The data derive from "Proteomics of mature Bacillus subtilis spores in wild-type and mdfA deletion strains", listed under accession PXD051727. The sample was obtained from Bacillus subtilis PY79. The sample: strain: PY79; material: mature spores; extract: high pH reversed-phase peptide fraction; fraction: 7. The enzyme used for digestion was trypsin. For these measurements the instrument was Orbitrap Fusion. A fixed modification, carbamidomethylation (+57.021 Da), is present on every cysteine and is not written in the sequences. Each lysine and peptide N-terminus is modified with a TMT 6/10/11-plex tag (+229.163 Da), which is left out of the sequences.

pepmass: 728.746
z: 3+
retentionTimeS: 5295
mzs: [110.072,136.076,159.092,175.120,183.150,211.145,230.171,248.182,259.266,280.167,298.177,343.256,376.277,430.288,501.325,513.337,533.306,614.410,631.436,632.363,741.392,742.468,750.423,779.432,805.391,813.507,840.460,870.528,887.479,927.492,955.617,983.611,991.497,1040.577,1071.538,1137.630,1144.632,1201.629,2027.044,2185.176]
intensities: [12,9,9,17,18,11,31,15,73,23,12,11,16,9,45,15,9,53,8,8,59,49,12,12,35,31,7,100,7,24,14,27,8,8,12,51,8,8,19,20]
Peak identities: 175.120 (y1 +R), 805.391 (y7), 991.497 (y9 +SV), 1201.629 (y11 +PL), 343.256 (b1 +L), 430.288 (b2 +S), 501.325 (b3 +A), 614.410 (b4 +L), 742.468 (b5 +Q), 813.507 (b6 +A), 870.528 (b7 +G), 983.611 (b8 +L), 741.392 (y7-64), 840.460 (y8-64), 927.492 (y9-64), 1040.577 (y10-64), 1137.630 (y11-64), 955.617 (a8), 183.150 (LP-28 internal), 211.145 (LP internal), 280.167 (PLS-18 internal), 298.177 (PLS internal), 230.171 (intact tag)
Likeliest peptide: LSALQAGLPLSVPGM[+15.9949]TIDR
Estimated confidence: 99%
PTMs: oxidation on M15
Molecular formula: C93[13C]4H167N24[15N]O29S
Explained intensity: 71%
Backbone bonds with an ion: 11 of 18
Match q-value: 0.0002
Species: Bacillus subtilis
Order not fixed by the main ion series: P9-L10, S11-V12, P13-D18